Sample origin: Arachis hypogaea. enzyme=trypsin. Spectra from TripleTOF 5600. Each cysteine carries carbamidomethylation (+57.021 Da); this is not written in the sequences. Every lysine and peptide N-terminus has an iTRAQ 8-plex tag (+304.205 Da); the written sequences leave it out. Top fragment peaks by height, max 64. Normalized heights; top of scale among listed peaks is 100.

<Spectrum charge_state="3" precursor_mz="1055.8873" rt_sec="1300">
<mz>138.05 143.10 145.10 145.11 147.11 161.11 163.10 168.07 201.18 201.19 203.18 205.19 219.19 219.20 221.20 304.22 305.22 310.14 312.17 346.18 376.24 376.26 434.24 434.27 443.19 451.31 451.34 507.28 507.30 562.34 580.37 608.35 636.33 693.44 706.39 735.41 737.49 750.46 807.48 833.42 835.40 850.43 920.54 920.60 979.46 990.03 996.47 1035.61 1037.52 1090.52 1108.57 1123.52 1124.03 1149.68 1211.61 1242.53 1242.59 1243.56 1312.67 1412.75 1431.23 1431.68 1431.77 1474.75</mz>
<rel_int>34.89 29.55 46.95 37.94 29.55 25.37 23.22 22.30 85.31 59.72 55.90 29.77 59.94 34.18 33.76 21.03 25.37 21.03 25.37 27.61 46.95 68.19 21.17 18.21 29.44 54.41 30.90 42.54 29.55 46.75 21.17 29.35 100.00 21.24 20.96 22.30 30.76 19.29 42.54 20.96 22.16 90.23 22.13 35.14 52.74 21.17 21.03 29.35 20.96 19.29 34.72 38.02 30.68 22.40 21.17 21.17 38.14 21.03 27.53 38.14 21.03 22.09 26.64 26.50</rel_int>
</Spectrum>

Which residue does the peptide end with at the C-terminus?
Residue: lysine (K).

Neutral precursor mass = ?
3164.640 Da, found by subtracting 1.00728 from the m/z and multiplying the difference by 3.

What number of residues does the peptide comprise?
It has 20 residues.

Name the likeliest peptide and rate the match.
AMEVDEKPTEDYNDIGGLEK
Estimated probability: 0.99

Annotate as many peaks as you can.
636.33 [b3], 850.43 [b5], 376.26 [b1], 979.46 [b6], 562.34 [y2-H2O], 507.28 [b2], 807.48 [y5], 1035.61 [y7], 735.41 [b4], 693.44 [y3], 580.37 [y2], 706.39 [b7^2+], 750.46 [y4]

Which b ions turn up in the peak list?
b1, b2, b3, b4, b5, b6 and b7.

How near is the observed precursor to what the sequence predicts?
The mass error is +2.7 ppm, as the calculated m/z is 1055.8845.

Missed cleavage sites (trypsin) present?
No missed sites.